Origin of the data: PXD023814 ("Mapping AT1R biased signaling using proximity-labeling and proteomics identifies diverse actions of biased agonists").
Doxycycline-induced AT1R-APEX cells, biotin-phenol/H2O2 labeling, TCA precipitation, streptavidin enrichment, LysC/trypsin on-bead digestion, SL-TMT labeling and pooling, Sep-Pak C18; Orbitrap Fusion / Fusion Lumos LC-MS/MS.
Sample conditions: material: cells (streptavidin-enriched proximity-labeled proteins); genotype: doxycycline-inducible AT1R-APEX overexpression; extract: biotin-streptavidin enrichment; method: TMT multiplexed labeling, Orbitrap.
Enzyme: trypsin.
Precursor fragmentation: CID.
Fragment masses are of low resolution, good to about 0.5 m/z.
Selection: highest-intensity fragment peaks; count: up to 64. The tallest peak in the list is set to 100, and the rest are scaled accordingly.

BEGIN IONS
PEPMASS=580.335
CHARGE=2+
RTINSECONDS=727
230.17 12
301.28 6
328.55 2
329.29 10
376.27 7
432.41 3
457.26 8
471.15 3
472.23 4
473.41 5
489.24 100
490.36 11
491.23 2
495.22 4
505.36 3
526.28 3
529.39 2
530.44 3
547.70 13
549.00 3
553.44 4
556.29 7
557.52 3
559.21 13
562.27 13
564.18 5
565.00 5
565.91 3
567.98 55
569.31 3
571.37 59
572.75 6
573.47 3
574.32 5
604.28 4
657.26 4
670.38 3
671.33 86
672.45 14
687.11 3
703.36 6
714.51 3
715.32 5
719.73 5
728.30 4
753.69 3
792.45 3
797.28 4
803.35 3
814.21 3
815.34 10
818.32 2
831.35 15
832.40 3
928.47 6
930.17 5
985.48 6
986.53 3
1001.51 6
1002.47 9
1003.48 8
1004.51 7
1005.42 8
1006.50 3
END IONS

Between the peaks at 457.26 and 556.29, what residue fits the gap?
Gap: 99.03 | Match: valine (V) | Residue mass: 99.07

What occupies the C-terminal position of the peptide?
The residue is arginine (R).

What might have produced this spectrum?
[TMT6plex]-VQVDGSIGR, probability 99%

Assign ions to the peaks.
a1 (301.28), b1 (329.29), b2 (457.26), y5-H2O (471.15), y5-NH3 (472.23), y5 (489.24), y5 13C (490.36), b3 (556.29), precursor-H2O++ (571.37), y6 (604.28), b4 (671.33), b4 13C (672.45), y7 (703.36), b5 (728.30), b6 (815.34), y8 (831.35), y8 13C (832.40), b7 (928.47), b8 (985.48), b8 13C (986.53)

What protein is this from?
Adenylate cyclase type 9 (ADCY9, O60503), residues 1264 to 1272.

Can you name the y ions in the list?
y5, y6, y7 and y8.